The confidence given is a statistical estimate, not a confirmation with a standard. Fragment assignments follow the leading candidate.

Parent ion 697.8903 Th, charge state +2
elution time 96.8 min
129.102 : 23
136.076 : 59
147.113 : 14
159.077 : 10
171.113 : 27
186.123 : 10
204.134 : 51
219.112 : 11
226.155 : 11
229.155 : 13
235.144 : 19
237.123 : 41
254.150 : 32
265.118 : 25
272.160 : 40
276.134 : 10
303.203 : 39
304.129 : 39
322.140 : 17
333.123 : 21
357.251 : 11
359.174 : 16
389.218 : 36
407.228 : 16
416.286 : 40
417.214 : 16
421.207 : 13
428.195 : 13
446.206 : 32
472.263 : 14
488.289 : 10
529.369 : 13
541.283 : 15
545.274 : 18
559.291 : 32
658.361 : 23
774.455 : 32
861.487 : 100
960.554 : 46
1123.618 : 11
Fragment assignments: y1+ at 147.113; y2+ at 204.134; y3+ at 303.203; y4+ at 416.286; y5+ at 529.369; y8+ at 774.455; y9+ at 861.487; y10+ at 960.554; y11+ at 1123.618; b2+ at 171.113; b3+ at 272.160; y1-H2O+ at 129.102; y2-H2O+ at 186.123; y10-NH3++ at 472.263; b3-H2O+ at 254.150; b4-H2O+ at 417.214; int. GT at 159.077; int. TY-CO at 237.123; int. TY at 265.118; int. GTY-H2O at 304.129; int. GTY at 322.140; int. SGGM at 333.123; int. GGMI at 359.174; int. GTYV at 421.207; immonium Y at 136.076
Best hit: IGTYVSGGMILVGK [99%]
Formula: C63H107N15O18S; Intensity explained: 74%; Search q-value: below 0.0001; Protein's organism: Helicobacter cinaedi; Neutral mass: 1393.766 Da

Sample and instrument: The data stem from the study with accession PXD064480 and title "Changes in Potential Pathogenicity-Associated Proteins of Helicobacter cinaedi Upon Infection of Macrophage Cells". Material from Helicobacter cinaedi CCUG 18818 = ATCC BAA-847 was analysed. Recorded for this sample: strain: ATCC BAA-847. Proteolysis was carried out with trypsin. Mass spectrometer used: Q Exactive HF.